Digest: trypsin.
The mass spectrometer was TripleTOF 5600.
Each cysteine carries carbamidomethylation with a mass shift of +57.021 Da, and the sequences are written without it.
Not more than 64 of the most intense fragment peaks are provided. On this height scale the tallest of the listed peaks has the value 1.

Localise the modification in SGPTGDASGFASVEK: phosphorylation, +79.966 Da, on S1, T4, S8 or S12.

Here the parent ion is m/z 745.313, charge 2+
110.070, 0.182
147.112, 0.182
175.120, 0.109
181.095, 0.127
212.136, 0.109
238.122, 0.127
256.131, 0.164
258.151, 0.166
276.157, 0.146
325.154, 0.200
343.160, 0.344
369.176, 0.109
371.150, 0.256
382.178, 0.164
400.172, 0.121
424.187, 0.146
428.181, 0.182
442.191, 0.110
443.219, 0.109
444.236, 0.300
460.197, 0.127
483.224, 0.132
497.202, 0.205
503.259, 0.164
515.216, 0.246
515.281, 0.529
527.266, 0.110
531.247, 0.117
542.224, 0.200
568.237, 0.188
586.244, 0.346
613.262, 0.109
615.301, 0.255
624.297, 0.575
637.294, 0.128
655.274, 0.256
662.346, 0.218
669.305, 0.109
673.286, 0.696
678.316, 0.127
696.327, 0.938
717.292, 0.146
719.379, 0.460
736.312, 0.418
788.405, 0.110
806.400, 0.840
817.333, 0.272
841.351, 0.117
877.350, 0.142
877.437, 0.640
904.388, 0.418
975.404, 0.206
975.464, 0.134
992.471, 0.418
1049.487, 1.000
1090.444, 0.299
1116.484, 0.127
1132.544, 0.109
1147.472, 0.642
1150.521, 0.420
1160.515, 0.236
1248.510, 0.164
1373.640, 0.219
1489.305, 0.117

The modification is on S12: SGPTGDASGFAS[Phospho]VEK. Compatible with y4 at 542.224, y5 at 613.262 and y7 at 817.333: S12. Not compatible: S8. S12 fits b7 at 586.244, y8 at 904.388 and y11 at 1147.472; the alternative, T4, fails to. Placement on S12 fits b8 at 673.286, y8 at 904.388 and y11 at 1147.472; placement on S1 does not.

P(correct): 99%
Interpreted peaks: 147.112 y1; 276.157 y2; 542.224 y4; 613.262 y5; 817.333 y7; 904.388 y8; 975.404 y9; 1090.444 y10; 1147.472 y11; 1248.510 y12; 343.160 b4; 515.216 b6; 586.244 b7; 673.286 b8; 515.281 y5-H3PO4; 662.346 y6-H3PO4; 719.379 y7-H3PO4; 400.172 y7-H2O++; 806.400 y8-H3PO4; 877.437 y9-H3PO4; 992.471 y10-H3PO4; 1049.487 y11-H3PO4; 1150.521 y12-H3PO4; 624.297 y13-H3PO4++; 325.154 b4-H2O; 382.178 b5-H2O; 497.202 b6-H2O; 568.237 b7-H2O; 655.274 b8-H2O; 1116.484 b13-H3PO4; 696.327 prec-H3PO4++; 736.312 prec-H2O++; 256.131 GPT internal; 442.191 PTGDA internal